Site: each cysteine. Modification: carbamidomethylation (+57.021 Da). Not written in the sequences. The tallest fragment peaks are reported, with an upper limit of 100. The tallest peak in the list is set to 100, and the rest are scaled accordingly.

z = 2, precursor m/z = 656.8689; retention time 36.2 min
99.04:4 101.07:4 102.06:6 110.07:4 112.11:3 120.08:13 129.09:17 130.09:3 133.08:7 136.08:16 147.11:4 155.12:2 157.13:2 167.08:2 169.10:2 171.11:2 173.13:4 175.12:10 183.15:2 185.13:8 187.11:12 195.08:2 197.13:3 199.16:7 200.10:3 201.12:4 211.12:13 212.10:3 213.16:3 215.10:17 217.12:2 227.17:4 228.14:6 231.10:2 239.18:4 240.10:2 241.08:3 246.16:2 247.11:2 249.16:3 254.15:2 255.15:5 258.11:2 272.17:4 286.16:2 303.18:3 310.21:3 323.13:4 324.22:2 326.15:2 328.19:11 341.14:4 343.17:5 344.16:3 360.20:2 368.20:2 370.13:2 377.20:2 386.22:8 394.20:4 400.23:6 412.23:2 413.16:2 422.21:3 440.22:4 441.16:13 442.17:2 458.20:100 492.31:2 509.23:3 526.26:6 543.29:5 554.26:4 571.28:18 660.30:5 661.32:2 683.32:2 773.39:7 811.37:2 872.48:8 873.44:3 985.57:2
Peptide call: DVLLVLMEGAPR
Confidence in the match: firm
Calculated mass: 1311.7221 Da
Error: +0.9 ppm
Backbone bonds with an ion: 8 of 11
Protein: Probable proton-coupled zinc antiporter SLC30A3 (Slc30a3, P97441)
Location: 287-298
Protein's organism: Mus musculus
Precursor neutral mass: 1311.723 Da
Order not shown by the fragments: D1-V2, M7-E8, G9-A10
Peak labels: {"175.12": "y1", "272.17": "y2", "400.23": "y4", "660.30": "y6", "773.39": "y7", "872.48": "y8", "985.57": "y9", "215.10": "b2", "328.19": "b3", "255.15": "y2-NH3", "187.11": "a2", "102.06": "E immonium"}

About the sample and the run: The analysed material came from Mus musculus. Hemibrains collagenase-digested, differential centrifugation, sucrose gradient ultracentrifugation (EV fraction 2); 5 µg protein SDS-PAGE, three gel fractions per lane, trypsin digestion; LC-MS/MS on Q Exactive HF-X; spectral counting. Protease used: trypsin.